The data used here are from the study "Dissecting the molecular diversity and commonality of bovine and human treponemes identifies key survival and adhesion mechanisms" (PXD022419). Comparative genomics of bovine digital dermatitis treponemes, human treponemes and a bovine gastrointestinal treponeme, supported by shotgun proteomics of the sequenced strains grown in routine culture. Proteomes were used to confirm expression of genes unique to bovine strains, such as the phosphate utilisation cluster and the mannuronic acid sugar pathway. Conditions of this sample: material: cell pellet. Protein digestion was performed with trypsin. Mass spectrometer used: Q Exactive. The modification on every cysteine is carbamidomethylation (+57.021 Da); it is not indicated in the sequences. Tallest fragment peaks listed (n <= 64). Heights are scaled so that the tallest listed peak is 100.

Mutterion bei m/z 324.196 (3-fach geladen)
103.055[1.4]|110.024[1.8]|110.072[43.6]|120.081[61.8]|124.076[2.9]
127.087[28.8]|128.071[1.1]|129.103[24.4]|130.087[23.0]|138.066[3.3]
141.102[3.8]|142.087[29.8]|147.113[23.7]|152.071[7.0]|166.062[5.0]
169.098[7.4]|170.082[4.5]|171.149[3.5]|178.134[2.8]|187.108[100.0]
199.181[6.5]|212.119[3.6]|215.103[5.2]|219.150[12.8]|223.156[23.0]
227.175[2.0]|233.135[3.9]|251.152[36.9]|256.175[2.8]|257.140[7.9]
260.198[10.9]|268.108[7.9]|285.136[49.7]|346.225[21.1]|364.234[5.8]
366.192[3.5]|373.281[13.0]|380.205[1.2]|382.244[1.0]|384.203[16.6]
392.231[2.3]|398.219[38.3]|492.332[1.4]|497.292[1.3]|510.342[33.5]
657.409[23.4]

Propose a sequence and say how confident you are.
DVVFHLLK
Est. probability: 0.99

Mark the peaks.
187.108 a2, 120.081 imm(F), 285.136 internal FH, 110.072 imm(H), 398.219 internal FHL, 251.152 internal HL, 510.342 y4, 129.103 y1-H2O, 147.113 y1, 657.409 y5, 223.156 internal HL-CO, 130.087 y1-NH3, 384.203 internal VFH, 373.281 y3, 260.198 y2, 257.140 internal FH-CO, 199.181 internal LL-CO, 364.234 internal HLL, 215.103 b2, 227.175 internal LL, 492.332 y4-H2O, 497.292 internal VFHL

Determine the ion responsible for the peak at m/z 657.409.
At m/z 657.409: y5, corresponding to the last 5 residues (FHLLK), charge 1+.

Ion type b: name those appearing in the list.
b2.

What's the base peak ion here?
At m/z 187.108 the ion is a2, which denotes the first 2 residues (DV), charge 1+, minus CO.